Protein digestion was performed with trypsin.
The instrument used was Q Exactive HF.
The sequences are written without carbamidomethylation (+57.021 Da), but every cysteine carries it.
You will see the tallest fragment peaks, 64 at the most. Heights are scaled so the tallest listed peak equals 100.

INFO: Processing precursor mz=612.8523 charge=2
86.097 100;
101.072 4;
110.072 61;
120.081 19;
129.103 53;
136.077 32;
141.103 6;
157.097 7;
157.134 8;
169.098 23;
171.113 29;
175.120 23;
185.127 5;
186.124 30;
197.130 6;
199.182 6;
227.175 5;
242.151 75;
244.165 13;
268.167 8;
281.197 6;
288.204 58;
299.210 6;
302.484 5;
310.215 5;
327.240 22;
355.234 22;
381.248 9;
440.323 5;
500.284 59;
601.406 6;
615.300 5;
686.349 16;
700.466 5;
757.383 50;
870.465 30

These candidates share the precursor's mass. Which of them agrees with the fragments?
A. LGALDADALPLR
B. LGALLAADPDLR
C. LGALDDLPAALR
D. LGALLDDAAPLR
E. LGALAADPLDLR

B fits best. Matched b and y ions stand at 6 for A, 9 for B, 6 for C, 7 for D and 6 for E.

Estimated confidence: firm, 99%
Identified fragments:
86.10: immonium L/I
157.13: int. AL-CO
171.11: b2
175.12: y1
185.13: int. AL
199.18: int. LL-CO
227.18: int. LL
242.15: b3
288.20: y2
327.24: a4
355.23: b4
500.28: y4
686.35: y6
757.38: y7
870.47: y8